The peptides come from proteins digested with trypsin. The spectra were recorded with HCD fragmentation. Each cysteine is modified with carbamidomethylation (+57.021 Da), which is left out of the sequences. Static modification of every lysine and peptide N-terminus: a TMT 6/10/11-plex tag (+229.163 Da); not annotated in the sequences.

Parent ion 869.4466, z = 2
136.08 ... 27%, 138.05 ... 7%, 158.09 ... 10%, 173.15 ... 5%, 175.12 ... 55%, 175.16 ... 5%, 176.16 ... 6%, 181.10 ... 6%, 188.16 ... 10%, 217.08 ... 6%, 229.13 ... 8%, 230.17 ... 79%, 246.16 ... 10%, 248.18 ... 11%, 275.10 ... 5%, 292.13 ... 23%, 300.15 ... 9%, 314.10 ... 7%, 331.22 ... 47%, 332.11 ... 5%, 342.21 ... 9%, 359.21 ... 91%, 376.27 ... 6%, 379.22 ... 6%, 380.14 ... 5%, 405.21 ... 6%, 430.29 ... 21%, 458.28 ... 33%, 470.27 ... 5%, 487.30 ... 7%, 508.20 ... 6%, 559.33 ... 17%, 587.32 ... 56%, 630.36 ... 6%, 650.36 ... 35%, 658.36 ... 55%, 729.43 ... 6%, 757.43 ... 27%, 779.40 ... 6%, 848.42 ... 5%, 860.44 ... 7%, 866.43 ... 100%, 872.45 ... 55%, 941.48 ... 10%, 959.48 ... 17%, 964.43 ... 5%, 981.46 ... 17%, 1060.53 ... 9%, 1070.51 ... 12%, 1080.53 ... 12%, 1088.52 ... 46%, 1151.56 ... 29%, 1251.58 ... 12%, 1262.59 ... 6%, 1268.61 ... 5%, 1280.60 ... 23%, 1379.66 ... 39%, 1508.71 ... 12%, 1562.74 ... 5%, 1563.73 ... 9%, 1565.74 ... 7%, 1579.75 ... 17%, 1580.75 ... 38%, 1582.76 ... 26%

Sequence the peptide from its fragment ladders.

Precursor m/z 869.4466 at 2+ works out to 1736.879 Da neutral mass.

y-ion ladder, read starting at the C-terminus, from H2O plus a proton (19.018):
y1 175.12: +156.10 = R
y2 246.16: +71.04 = A
y4 487.30: +241.14 = a mass that would fit L/I + Q
y5 650.36: +163.06 = Y
y6 779.40: +129.04 = E
y7 866.43: +87.03 = S
y8 981.46: +115.03 = D
y9 1080.53: +99.07 = V
y10 1151.56: +71.03 = A
y11 1280.60: +129.04 = E
End of the y ladder to MH+: 457.29 = a mass that would fit D + L/I, or E + V, after taking off the terminal +229.16

Beginning at a proton (1.007), read the b ions from the N-terminus:
b1 359.21: +358.20 = E with the terminal +229.16
b2 458.28: +99.07 = V
b3 587.32: +129.04 = E
b4 658.36: +71.04 = A
b5 757.43: +99.07 = V
b6 872.45: +115.02 = D
b7 959.48: +87.03 = S
b8 1088.52: +129.04 = E
b9 1251.58: +163.06 = Y

These steps get as far as EVEAVDSEY(241.14 Da)AR, leaving the gaps open.

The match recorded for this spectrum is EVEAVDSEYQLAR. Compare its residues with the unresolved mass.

241.14 Da is QL, whose residues add up to 241.143.
The whole peptide comes to 1736.878 Da, against 1736.879 measured.

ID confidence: 99%
Ions assigned: 866.43: y7, 359.21: b1, 230.17: intact tag, 587.32: b3, 658.36: b4, 175.12: y1, 872.45: b6, 331.22: a1, 1088.52: b8, 650.36: y5, 458.28: b2, 1151.56: y10, 136.08: imm. Y, 757.43: b5, 292.13: int(YQ), 1280.60: y11, 430.29: a2, 559.33: a3, 959.48: b7, 981.46: y8, 1070.51: b8-H2O, 1251.58: b9, 1080.53: y9, 941.48: b7-H2O, 246.16: y2, 158.09: y1-NH3, 300.15: int(VEA), 1060.53: a8, 342.21: y3-NH3, 229.13: y2-NH3, 314.10: int(DSE-H2O), 860.44: parent-H2O++, 487.30: y4, 630.36: a4, 1262.59: y11-H2O, 217.08: int(SE), 729.43: a5, 779.40: y6, 508.20: int(SEYQ), 405.21: int(YQL), 848.42: y7-H2O, 380.14: int(SEY), 964.43: y8-NH3, 332.11: int(DSE), 470.27: y4-NH3